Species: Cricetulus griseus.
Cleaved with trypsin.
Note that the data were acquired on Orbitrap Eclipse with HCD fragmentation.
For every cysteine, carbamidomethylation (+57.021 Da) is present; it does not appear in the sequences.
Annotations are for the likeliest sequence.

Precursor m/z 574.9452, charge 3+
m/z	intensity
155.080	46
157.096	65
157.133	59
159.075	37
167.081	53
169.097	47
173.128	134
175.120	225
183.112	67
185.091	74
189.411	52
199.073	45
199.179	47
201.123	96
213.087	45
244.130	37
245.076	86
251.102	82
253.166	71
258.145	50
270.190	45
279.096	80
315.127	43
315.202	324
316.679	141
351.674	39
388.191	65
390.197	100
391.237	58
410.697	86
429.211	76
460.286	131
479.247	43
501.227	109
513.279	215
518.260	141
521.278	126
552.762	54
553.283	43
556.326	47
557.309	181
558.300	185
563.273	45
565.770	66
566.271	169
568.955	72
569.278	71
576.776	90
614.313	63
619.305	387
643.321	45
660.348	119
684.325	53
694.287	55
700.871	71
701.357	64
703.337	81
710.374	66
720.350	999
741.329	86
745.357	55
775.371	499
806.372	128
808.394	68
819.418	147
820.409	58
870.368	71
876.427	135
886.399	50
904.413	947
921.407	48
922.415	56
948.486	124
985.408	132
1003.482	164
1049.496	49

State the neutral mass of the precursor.
With 1.00728 as the proton mass, (m/z − 1.00728) × 3 = 1721.814 Da.

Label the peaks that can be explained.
[(390.20, "y3"), (518.26, "y4"), (619.31, "y5"), (720.35, "y6"), (819.42, "y7"), (270.19, "b2"), (513.28, "b4"), (660.35, "b5"), (775.37, "b6"), (388.19, "b6++"), (904.41, "b7"), (1003.48, "b8"), (552.76, "b9++"), (258.15, "y2-H2O"), (501.23, "y4-NH3"), (351.67, "y6-H2O++"), (253.17, "b2-NH3"), (643.32, "b5-NH3"), (886.40, "b7-H2O"), (569.28, "prec-NH3+++"), (173.13, "int(VT-CO)"), (183.11, "int(VT-H2O)"), (201.12, "int(VT)"), (245.08, "int(DE)")]

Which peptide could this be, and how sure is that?
* LRQDFDEVTTQNEK (prob. 0.99)